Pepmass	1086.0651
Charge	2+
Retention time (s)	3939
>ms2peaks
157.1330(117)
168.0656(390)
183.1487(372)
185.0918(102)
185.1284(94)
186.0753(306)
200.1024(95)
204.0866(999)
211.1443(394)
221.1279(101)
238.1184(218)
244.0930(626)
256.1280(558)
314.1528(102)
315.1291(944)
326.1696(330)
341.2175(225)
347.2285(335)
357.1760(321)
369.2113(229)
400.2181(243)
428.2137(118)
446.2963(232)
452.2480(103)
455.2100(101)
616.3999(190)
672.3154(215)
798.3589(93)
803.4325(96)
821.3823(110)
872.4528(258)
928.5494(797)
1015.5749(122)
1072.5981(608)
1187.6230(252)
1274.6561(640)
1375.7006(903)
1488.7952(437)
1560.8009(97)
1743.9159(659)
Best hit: AIDGAPSALTSDGSPNTGLVTVK
Assignment confidence: almost certain, 99%
Calculated monoisotopic mass: 2170.1117 Da | Error: +1.8 ppm | Bond coverage: 13 of 22 | Residues whose order the peaks leave open: A1-I2, D3-G4, P6-A8, P15-T17, G18-L19, T21-K23
Ion assignments: 157.1330 is a(2) | 185.0918 is PS internal | 185.1284 is b(2) | 238.1184 is APS-H2O internal | 244.0930 is DGA internal | 256.1280 is APS internal | 347.2285 is y(3) | 357.1760 is b(4) | 369.2113 is PSAL internal | 400.2181 is a(5) | 428.2137 is b(5) | 446.2963 is y(4) | 616.3999 is y(6) | 872.4528 is y(18)^2 | 928.5494 is y(9) | 1015.5749 is y(10) | 1072.5981 is y(11) | 1187.6230 is y(12) | 1274.6561 is y(13) | 1375.7006 is y(14) | 1488.7952 is y(15) | 1743.9159 is y(18)

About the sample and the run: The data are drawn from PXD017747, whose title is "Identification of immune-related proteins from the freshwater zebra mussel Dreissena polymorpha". The sample derives from Dreissena polymorpha. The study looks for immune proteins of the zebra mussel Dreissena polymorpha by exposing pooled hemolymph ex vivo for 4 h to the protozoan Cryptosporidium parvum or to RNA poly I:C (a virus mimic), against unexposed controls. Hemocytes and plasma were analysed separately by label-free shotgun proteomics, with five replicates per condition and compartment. The sample was digested using trypsin. Mass spectrometer used: Q Exactive HF.